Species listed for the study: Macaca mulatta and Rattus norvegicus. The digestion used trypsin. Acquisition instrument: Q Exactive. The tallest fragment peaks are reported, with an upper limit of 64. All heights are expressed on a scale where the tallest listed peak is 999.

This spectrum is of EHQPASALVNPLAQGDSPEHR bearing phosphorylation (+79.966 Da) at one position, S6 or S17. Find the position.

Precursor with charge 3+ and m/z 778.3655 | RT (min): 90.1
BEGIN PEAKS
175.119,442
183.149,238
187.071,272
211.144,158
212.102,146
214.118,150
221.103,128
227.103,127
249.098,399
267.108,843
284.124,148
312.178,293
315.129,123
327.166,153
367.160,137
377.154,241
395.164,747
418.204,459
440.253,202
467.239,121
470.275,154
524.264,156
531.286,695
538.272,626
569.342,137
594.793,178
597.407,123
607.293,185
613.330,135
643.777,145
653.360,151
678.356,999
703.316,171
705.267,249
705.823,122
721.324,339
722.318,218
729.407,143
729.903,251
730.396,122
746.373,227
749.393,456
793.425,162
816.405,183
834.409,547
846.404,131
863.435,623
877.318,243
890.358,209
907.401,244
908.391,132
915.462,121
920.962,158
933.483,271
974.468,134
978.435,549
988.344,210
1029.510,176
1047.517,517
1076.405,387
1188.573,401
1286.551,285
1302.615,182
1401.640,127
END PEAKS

S17 is the modified position, so the peptide reads EHQPASALVNPLAQGDS[+79.9663]PEHR. Supporting ion data: b8 at 834.409, b10 at 1047.517 and y9 at 1076.405. Fit: S17, not S6.

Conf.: 90%
Peak assignments:
175.119  y1
183.149  int PL-CO
211.144  int PL
212.102  int NP
214.118  int VN
227.103  int PE
249.098  b2-H2O
267.108  b2
312.178  y2
327.166  int PASA
377.154  b3-H2O
395.164  b3
440.253  int PASAL
467.239  b9 2+
524.264  b10 2+
538.272  y4
594.793  y11-H3PO4 2+
607.293  y5-H3PO4
643.777  y11 2+
703.316  b7-H2O
705.267  y5
721.324  b7
722.318  y6-H3PO4
816.405  b8-H2O
834.409  b8
877.318  y7
907.401  y8-H3PO4
915.462  b9-H2O
920.962  y18-H3PO4 2+
933.483  b9
978.435  y9-H3PO4
988.344  y8-NH3
1029.510  b10-H2O
1047.517  b10
1076.405  y9
1188.573  y11-H3PO4
1286.551  y11
1302.615  y12-H3PO4